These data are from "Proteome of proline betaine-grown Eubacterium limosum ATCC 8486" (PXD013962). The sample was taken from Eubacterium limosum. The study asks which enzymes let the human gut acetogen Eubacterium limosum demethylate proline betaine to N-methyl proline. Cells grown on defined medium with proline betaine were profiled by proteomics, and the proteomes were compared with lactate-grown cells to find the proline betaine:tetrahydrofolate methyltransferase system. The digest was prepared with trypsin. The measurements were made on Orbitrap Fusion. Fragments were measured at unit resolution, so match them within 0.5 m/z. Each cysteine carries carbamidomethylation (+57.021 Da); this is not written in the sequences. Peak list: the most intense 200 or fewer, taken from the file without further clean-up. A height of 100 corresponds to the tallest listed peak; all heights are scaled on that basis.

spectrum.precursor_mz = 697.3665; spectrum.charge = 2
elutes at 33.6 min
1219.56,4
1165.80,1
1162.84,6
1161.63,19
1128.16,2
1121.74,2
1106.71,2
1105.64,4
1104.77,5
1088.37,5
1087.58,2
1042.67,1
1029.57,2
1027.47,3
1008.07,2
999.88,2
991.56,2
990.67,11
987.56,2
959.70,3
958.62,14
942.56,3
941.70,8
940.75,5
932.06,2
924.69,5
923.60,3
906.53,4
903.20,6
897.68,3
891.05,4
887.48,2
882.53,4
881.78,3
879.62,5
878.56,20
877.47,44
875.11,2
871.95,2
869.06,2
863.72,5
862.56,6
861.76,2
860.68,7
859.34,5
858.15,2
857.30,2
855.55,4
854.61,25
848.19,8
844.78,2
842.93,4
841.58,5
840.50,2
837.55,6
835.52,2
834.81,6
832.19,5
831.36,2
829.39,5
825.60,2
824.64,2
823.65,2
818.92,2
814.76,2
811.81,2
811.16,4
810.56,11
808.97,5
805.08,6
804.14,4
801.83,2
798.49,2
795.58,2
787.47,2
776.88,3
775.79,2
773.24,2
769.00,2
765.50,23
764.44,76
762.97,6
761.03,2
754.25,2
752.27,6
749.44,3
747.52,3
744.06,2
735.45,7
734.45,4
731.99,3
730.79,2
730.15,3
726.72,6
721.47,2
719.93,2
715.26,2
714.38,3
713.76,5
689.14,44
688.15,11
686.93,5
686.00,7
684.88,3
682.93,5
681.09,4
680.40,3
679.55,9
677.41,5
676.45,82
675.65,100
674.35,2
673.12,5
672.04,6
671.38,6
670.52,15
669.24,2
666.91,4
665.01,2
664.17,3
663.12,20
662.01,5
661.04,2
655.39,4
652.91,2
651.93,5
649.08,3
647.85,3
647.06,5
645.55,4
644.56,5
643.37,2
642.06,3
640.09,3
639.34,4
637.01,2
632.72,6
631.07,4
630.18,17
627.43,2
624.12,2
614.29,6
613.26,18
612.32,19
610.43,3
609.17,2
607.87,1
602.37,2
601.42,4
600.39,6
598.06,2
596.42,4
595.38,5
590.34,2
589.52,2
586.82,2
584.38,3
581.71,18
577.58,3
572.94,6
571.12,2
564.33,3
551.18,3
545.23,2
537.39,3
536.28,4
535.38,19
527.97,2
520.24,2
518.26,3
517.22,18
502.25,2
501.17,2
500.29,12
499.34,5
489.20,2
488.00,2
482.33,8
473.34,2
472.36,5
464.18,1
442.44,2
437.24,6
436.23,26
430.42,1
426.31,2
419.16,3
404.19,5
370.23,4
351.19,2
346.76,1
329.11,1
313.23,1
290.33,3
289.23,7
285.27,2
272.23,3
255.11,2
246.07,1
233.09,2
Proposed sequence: TMGNLITQVFNR
Confidence: confident, 99%
PTMs: none
Chemical formula: C60H100N18O18S
Calculated mass: 1392.7184 Da
Precursor error: +0.1 ppm
Bonds covered: 9 of 11
Measured neutral mass: 1392.718 Da
Order not fixed by the main ion series: T1-M2, G3-N4
Assignments: y2 at 289.23, y3 at 436.23, y4 at 535.38, y5 at 663.12, y6 at 764.44, y7 at 877.47, y8 at 990.67, y10 at 1161.63, y10^2 at 581.71, b2 at 233.09, b4 at 404.19, b5 at 517.22, b6 at 630.18, b9 at 958.62, b11 at 1219.56, b5-NH3 at 500.29, b6-H2O at 612.32, b7-NH3 at 714.38, precursor-H2O^2 at 688.15, y3 M+1 at 437.24, b5-NH3 M+1 at 501.17, y4 M+1 at 536.28, b6 M+1 at 631.07, y5 M+1 at 664.17, b7-NH3 M+1 at 715.26, y6 M+1 at 765.50, y7 M+1 at 878.56, b9 M+1 at 959.70, y8 M+1 at 991.56